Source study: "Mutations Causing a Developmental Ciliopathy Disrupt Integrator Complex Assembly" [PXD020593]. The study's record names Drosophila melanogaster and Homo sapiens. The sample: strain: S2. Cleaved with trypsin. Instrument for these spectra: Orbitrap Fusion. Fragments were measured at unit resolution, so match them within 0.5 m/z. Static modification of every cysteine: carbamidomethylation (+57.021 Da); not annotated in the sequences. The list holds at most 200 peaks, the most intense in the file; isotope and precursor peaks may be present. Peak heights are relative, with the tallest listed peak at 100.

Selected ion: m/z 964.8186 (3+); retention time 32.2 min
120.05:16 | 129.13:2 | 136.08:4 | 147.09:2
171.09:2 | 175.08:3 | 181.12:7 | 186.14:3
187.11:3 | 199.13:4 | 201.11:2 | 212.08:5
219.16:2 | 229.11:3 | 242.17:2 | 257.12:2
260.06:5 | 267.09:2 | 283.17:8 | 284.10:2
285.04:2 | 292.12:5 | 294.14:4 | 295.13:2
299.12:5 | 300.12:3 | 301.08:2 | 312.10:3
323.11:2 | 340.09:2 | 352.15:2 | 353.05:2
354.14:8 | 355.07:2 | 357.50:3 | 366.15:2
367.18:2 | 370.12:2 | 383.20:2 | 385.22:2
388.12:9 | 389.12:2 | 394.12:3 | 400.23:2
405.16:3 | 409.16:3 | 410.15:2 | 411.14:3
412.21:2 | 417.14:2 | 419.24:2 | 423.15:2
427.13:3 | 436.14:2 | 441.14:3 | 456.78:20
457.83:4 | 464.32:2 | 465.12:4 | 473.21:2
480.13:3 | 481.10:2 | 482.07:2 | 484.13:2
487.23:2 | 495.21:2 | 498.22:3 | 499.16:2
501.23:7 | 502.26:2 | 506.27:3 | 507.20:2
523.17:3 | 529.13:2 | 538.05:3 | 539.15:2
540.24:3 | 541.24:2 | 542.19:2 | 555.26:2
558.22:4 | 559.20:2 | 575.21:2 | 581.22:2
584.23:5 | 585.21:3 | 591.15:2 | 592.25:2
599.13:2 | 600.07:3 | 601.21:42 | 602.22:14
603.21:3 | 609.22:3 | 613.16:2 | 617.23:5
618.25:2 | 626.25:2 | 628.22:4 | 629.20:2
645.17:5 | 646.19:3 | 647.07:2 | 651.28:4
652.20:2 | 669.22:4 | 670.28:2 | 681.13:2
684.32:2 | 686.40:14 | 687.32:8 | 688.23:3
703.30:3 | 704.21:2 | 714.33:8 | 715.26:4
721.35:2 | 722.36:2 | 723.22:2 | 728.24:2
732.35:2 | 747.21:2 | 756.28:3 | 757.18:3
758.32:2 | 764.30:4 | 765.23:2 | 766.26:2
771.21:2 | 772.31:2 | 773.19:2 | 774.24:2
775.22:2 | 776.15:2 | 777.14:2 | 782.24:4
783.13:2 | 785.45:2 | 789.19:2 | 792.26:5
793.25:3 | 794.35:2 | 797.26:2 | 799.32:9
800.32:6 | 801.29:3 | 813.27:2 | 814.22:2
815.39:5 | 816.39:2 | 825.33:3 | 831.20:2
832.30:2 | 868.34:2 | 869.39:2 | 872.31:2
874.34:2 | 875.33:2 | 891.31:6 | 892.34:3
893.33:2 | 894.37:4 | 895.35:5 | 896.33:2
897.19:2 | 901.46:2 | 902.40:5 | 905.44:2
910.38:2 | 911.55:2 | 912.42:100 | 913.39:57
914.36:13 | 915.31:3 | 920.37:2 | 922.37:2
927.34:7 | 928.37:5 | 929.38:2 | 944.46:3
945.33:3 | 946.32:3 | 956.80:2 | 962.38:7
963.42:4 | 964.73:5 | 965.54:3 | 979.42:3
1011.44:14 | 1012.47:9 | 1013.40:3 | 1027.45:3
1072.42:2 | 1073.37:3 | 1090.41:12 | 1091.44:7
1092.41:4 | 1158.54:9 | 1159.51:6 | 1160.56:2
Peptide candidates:
1. MQQLGQIYQPNAASGFFVPTLPSNQR - confident, 99%
PTMs: none; Calculated monoisotopic mass: 2891.4388 Da; Precursor error: -1.7 ppm; Bond coverage: 15 of 25; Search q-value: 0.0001; Taxon: Drosophila melanogaster; Observed mass: 2891.434 Da
Assigned peaks: 175.08 -> y(1), 601.21 -> y(5), 714.33 -> y(6), 815.39 -> y(7), 912.42 -> y(8), 456.78 -> y(8)++, 1011.44 -> y(9), 1158.54 -> y(10), 260.06 -> b(2), 388.12 -> b(3), 501.23 -> b(4), 558.22 -> b(5), 686.40 -> b(6), 799.32 -> b(7), 962.38 -> b(8), 1090.41 -> b(9), 120.05 -> immonium F, 136.08 -> immonium Y, 389.12 -> b(3) isotope, 502.26 -> b(4) isotope, 602.22 -> y(5) isotope, 687.32 -> b(6) isotope, 715.26 -> y(6) isotope, 800.32 -> b(7) isotope, 816.39 -> y(7) isotope, 913.39 -> y(8) isotope, 963.42 -> b(8) isotope, 1012.47 -> y(9) isotope, 1091.44 -> b(9) isotope, 1159.51 -> y(10) isotope